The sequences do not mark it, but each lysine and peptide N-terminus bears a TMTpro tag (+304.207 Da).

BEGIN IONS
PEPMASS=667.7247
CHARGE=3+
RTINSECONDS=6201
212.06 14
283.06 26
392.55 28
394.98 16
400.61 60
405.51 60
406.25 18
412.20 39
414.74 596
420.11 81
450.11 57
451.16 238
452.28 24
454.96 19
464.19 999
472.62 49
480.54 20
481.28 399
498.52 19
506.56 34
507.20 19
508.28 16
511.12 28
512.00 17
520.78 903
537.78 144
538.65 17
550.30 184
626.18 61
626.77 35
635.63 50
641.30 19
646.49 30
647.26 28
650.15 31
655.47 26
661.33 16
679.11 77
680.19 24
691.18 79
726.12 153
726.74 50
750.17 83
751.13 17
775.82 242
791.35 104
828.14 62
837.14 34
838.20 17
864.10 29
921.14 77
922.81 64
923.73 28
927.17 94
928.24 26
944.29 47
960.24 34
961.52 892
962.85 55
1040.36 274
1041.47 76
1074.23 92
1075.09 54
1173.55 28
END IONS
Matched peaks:
414.74,b5^2+
420.11,b1
451.16,y1
452.28,y1 M+1
464.19,b6^2+
481.28,y6^2+
520.78,b7^2+
537.78,y7^2+
550.30,y2
626.18,b9^2+
679.11,y3
680.19,y3 M+1
691.18,b4
726.12,b11^2+
750.17,y4
751.13,y4 M+1
775.82,b12^2+
791.35,y12^2+
828.14,b5
864.10,y5
927.17,b6
928.24,b6 M+1
961.52,y6
1040.36,b7
1041.47,b7 M+1
1074.23,y7
1075.09,y7 M+1
1173.55,y8
ID: DIGTHVLPNAEVK (99%)
Calculated mass: 2000.1552 Da
Explained intensity: 83%
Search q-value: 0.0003
Stretches of unproven order: I2-T4

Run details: This sample is of Bacillus phage SPO1 origin. Recorded for this sample: material: phage-infected cell lysate; extract: soluble protein after heat treatment (PISA); multiplexed conditions: buffer control, 3′3′-cGAMP 200 µM, 3′3′-cGG 200 µM; heat gradient 48–58 °C. The protease here was trypsin. Instrument: Orbitrap Eclipse, CID. The fragment scans are low resolution (about ±0.5 m/z).